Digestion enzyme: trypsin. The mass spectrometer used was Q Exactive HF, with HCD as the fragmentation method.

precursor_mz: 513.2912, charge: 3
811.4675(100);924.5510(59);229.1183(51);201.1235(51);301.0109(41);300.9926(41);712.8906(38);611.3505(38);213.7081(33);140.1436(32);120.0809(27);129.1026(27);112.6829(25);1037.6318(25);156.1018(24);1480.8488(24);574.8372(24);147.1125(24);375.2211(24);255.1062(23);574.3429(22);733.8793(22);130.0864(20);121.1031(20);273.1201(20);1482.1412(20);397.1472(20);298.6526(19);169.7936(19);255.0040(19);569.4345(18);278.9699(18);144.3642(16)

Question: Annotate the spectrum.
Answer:
147.1125	y1+ +K
375.2211	y3+ +LD
611.3505	y5+ +VH
811.4675	y6+ +K[Lactyl]
924.5510	y7+ +I
1037.6318	y8+ +L
712.8906	y12++
229.1183	b2+ +LD
129.1026	y1-H2O+
130.0864	y1-NH3+
574.3429	y9-H2O++
574.8372	y9-NH3++
201.1235	a2+
255.1062	int GSQ-H2O
273.1201	int GSQ

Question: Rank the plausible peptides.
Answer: LDGSQLIK[Lactyl]VHLDK
Match confidence: fairly confident

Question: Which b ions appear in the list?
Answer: b2.

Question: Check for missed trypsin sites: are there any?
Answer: The peptide contains none.